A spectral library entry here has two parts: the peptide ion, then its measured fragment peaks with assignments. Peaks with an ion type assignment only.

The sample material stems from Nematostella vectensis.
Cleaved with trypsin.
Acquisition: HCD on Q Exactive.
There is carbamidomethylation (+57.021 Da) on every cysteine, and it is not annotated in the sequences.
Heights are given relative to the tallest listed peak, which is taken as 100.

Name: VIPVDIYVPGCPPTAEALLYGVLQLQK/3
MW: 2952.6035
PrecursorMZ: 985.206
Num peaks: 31
242.150 9 int. LQ
258.145 18 y2-NH3
275.172 8 y2
312.154 40 int. PVD
315.112 18 int. PGC
341.218 4 int. VLQ
388.256 22 y3
425.240 54 int. IPVD
496.239 8 int. PPTAE
498.305 9 y4-H2O
499.287 7 y4-NH3
516.317 30 y4
524.309 24 b5
567.279 20 int. PPTAEA
588.300 31 int. PVDIY
629.399 26 y5
637.393 7 b6
687.369 100 int. PVDIYV
728.465 7 y6
785.488 76 y7
800.454 25 b7
870.997 53 y16++
871.502 75 y16++ 13C
899.524 66 b8
948.556 70 y8
1028.052 42 y19++
1061.641 40 y9
1174.725 18 y10
1213.617 7 b11
1310.672 6 b12
1740.982 10 y16
Conf.: 0.99

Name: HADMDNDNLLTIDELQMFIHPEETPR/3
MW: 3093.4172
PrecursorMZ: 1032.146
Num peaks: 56
245.077 8 int. DE
272.171 6 y2
306.118 7 b3-H2O
324.130 10 b3
330.165 6 int. TID
358.161 8 int. IDE
373.222 13 y3
424.206 5 y7-H2O++
433.211 17 y7++
455.171 6 b4
459.208 6 int. TIDE
502.263 7 y4
513.700 9 b9++
563.289 7 y9++
570.190 10 b5
611.761 8 b11-H2O++
620.770 8 b11++
628.808 6 y10++
631.303 5 y5
668.301 10 b12-H2O++
684.332 6 y11-NH3++
692.838 4 y11++
728.357 100 y6
749.377 5 y12++
790.835 4 b14-NH3++
799.271 8 b7
847.378 4 b15-NH3++
865.416 58 y7
913.308 12 b8
978.494 30 y8
985.428 8 b17++
1035.025 5 y17++
1125.567 25 y9
1139.480 28 b10
1148.576 5 y19++
1149.085 8 y19++ 13C
1184.043 5 b20++
1184.544 10 b20++ 13C
1222.517 10 b11-H2O
1223.494 6 b11-NH3
1240.524 11 b11
1256.606 24 y10
1263.117 5 y21++
1335.598 5 b12-H2O
1353.611 10 b12
1367.646 6 y11-NH3
1384.670 18 y11
1443.660 11 y24++
1468.622 7 b13
1497.748 6 y12
1597.683 7 b14
1626.776 5 y13
1710.779 7 b15
1741.814 8 y14
1955.950 5 y16
2229.998 5 b19
Conf.: 0.99

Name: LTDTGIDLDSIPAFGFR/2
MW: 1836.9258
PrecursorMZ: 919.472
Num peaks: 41
169.098 5 int. PA
171.113 5 int. GI
175.119 11 y1
187.144 8 a2
197.129 6 b2-H2O
199.071 4 int. TD-H2O
201.123 5 int. SI
215.139 15 b2
217.081 15 int. TD
229.118 5 int. ID
256.092 6 int. DTG-H2O
272.159 7 int. TGI
274.102 6 int. DTG
286.140 5 int. GID
312.155 9 b3-H2O
318.129 6 int. TDT
330.166 7 b3
375.152 4 int. TDTG
379.208 14 y3
387.188 12 int. DTGI
431.216 7 b4
460.240 6 a5
470.225 10 b5-H2O
488.235 17 b5
526.280 8 y4
573.328 6 a6
583.311 7 b6-H2O
601.319 7 b6
677.345 7 y6-NH3
694.367 100 y6
698.334 6 b7-H2O
716.344 6 b7
807.455 9 y7
894.484 35 y8
1009.510 38 y9
1122.595 22 y10
1237.623 51 y11
1350.703 9 y12
1407.723 15 y13
1408.727 16 y13 13C
1508.783 5 y14
Conf.: 0.99

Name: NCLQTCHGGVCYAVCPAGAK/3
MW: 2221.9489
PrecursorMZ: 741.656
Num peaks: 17
258.053 11 b2-NH3
275.081 100 b2
275.172 30 y3
297.155 43 int. PAGA
329.126 11 int. CPA
388.163 12 b3
443.261 99 y5
603.291 74 y6
702.362 49 y7
723.839 10 y14++
773.399 70 y8
854.380 29 y16++
909.893 36 y17-NH3++
936.458 41 y9
974.941 17 y18++
1096.486 35 y10
1309.597 12 y13
Conf.: 0.99